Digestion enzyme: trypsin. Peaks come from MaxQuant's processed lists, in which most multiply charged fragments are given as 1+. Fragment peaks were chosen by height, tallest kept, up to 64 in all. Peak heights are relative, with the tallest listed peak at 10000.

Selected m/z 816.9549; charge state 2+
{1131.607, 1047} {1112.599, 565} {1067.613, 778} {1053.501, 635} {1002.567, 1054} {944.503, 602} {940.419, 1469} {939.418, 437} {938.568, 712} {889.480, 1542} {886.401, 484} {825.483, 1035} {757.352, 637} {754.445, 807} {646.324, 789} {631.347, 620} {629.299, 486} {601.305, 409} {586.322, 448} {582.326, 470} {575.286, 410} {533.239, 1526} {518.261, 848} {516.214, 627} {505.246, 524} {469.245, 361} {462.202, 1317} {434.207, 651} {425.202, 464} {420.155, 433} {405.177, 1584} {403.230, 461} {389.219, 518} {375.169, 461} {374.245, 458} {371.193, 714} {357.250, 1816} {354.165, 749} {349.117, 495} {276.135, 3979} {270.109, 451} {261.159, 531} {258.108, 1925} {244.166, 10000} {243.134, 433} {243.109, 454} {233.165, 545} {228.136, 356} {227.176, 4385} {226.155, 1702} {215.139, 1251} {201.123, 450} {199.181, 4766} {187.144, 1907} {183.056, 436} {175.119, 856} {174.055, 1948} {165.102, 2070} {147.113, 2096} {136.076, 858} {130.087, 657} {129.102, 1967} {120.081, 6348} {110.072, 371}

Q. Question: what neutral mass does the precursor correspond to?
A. 1631.895 Da, from (m/z − 1.00728) × 2.

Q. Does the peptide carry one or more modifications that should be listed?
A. Yes, the peptide is modified: oxidation on M9.

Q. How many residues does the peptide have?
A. 14 residues long.

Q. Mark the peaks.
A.
* 244.17 = y2
* 120.08 = Imm-F
* 199.18 = a2
* 227.18 = b2
* 276.14 = internal-FQ
* 147.11 = y1
* 129.10 = y1-H2O
* 258.11 = internal-QE
* 357.25 = y3
* 226.16 = y2-H2O
* 405.18 = internal-FQE
* 889.48 = y8
* 462.20 = internal-SM(ox)NI
* 215.14 = internal-EL-CO
* 1002.57 = y9
* 1131.61 = y10
* 825.48 = y8-CH4SO
* 518.26 = internal-LFQE
* 754.45 = y7-CH4SO
* 1067.61 = y10-CH4SO
* 371.19 = internal-QEL
* 938.57 = y9-CH4SO
* 130.09 = y1-NH3
* 631.35 = b5
* 233.17 = internal-LF-CO
* 261.16 = internal-LF
* 389.22 = internal-LFQ
* 349.12 = internal-SM(ox)N
* 375.17 = internal-M(ox)NI
* 374.25 = b3
* 243.13 = internal-EL
* 420.16 = internal-ASM(ox)N
* 228.14 = internal-NI

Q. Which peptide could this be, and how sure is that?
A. LLFQELASM(ox)NIIPK
Match confidence: near certain

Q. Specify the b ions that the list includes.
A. b2, b3 and b5.

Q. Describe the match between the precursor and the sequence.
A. The computed m/z is 816.9551; the error is therefore -0.3 ppm.